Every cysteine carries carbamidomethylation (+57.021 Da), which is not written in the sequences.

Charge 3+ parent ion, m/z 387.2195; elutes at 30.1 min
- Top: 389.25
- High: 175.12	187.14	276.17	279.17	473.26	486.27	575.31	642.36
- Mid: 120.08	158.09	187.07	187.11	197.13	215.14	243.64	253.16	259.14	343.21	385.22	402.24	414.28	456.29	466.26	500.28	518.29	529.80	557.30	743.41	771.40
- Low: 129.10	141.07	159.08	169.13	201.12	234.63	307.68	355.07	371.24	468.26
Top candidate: TLRDVGELTR (confidence 0.99)
PTMs: none | Theoretical neutral mass: 1158.6357 Da | Mass error: +0.8 ppm | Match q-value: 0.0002
Peak labels: 158.09 -> y1-17, 159.08 -> internal GE-28, 175.12 -> y1, 187.07 -> internal GE, 187.14 -> a2, 197.13 -> b2-18, 215.14 -> b2, 234.63 -> b4-18(2+), 243.64 -> b4(2+), 259.14 -> y2-17, 276.17 -> y2, 371.24 -> b3, 385.22 -> internal LRD, 389.25 -> y3, 468.26 -> b4-18, 473.26 -> y8(2+), 486.27 -> b4, 500.28 -> y4-18, 518.29 -> y4, 529.80 -> y9(2+), 557.30 -> y5-18, 575.31 -> y5, 642.36 -> b6, 743.41 -> a7, 771.40 -> b7

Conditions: This one is from Saccharomyces cerevisiae. The proteins were cleaved with trypsin. Instrument: Q Exactive, HCD.